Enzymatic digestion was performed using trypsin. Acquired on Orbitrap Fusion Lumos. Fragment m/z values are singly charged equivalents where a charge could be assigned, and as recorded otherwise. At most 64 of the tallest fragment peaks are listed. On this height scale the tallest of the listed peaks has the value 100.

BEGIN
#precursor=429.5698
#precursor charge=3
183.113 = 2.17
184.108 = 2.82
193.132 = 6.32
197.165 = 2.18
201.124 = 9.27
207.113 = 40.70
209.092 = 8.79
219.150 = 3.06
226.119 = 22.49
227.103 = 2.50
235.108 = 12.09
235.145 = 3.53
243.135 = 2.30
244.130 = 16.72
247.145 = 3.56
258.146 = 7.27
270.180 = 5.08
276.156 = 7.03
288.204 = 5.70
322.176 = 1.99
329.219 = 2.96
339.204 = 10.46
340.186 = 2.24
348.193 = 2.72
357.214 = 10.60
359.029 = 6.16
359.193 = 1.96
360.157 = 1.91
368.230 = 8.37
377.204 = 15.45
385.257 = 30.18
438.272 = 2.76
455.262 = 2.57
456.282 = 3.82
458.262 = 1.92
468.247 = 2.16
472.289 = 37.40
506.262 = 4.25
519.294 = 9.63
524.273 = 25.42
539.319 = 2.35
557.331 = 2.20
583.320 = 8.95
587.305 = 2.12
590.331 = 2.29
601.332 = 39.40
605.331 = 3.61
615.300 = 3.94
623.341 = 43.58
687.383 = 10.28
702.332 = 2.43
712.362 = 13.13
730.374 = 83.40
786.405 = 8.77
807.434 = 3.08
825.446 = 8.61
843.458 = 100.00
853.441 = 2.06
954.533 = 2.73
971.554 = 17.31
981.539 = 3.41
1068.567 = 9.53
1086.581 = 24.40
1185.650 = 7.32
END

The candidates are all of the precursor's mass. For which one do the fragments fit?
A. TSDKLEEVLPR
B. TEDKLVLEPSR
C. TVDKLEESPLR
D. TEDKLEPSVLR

Which one? C, TVDKLEESPLR.

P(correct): 99%
Annotation: b(2)-18 = 183.11, y(3)^2 = 193.13, b(2) = 201.12, int(LE) = 243.14, int(DK) = 244.13, y(2) = 288.20, int(DKL) = 357.21, y(3)-17 = 368.23, y(3) = 385.26, y(4)-17 = 455.26, int(VDKL) = 456.28, y(4) = 472.29, b(5)-18 = 539.32, b(5) = 557.33, y(5)-18 = 583.32, y(5) = 601.33, y(6)-18 = 712.36, y(6) = 730.37, y(7)-18 = 825.45, y(7) = 843.46, y(8)-17 = 954.53, y(8) = 971.55, y(9)-18 = 1068.57, y(9) = 1086.58, y(10) = 1185.65